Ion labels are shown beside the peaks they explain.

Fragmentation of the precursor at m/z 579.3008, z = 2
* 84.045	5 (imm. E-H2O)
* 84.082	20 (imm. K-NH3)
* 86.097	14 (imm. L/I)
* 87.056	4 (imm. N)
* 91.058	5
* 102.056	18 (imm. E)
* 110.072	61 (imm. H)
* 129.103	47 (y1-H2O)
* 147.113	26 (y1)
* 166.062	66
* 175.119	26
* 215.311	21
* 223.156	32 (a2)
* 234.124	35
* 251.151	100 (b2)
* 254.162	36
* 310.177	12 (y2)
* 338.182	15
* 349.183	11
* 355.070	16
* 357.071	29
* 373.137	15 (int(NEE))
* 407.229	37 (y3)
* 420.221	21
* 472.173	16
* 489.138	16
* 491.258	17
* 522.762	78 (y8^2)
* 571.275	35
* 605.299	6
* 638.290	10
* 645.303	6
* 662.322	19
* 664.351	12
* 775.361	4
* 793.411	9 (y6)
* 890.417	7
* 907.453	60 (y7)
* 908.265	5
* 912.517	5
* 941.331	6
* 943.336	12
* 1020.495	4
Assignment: IHNEEKPYK, very high, 99%
Theoretical neutral mass: 1156.5877 Da
Precursor error: -0.5 ppm
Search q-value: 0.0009
Neutral mass: 1156.587 Da

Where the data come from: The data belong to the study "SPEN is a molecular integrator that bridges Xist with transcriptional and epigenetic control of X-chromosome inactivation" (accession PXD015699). The sample was taken from Mus musculus. Proteolytic enzyme: trypsin. Precursors were fragmented using HCD; instrument: Q Exactive HF-X.